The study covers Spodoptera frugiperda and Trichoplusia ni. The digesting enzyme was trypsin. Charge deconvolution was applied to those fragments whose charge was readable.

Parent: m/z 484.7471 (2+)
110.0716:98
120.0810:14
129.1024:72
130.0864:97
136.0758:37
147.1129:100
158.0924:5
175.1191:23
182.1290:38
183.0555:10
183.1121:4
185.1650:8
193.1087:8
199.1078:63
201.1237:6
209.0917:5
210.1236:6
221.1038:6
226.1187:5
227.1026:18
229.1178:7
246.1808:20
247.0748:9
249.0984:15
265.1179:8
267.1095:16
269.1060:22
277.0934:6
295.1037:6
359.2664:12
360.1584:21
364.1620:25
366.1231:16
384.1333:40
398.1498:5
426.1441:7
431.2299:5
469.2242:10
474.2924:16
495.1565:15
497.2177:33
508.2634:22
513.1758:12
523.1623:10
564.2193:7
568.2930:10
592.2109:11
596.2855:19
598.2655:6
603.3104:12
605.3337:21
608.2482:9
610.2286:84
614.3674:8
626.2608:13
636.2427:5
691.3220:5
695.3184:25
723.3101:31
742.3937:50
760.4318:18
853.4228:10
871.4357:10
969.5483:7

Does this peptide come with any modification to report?
None to report.

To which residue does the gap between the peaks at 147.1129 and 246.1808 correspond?
The gap amounts to 99.0679; the matching residue is valine (V) at residue mass 99.0684.

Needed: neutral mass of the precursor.
The neutral mass is 967.480 Da, from (m/z − 1.00728) × 2.

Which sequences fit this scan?
  PEHMDLVK (confidence 99%)

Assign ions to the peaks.
imm H at 110.0716, y1-H2O+ at 129.1024, y1-NH3+ at 130.0864, y1+ at 147.1129, a2+ at 199.1078, int(DL-CO) at 201.1237, b2-H2O+ at 209.0917, b2+ at 227.1026, int(DL) at 229.1178, y2+ at 246.1808, int(MD) at 247.0748, int(EH-H2O) at 249.0984, int(EH) at 267.1095, int(HM) at 269.1060, y3+ at 359.2664, int(MDL) at 360.1584, b3+ at 364.1620, int(HMD) at 384.1333, int(EHM) at 398.1498, y4+ at 474.2924, int(HMDL) at 497.2177, int(EHMD) at 513.1758, y5+ at 605.3337, b5+ at 610.2286, a6+ at 695.3184, b6+ at 723.3101, y6+ at 742.3937, y7-H2O+ at 853.4228, y7+ at 871.4357

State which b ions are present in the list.
b2, b3, b5 and b6.

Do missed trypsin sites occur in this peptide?
No missed cleavages.

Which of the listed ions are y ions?
y1, y2, y3, y4, y5, y6 and y7.

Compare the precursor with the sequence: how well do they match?
Calc. m/z 484.7471, error -0.1 ppm.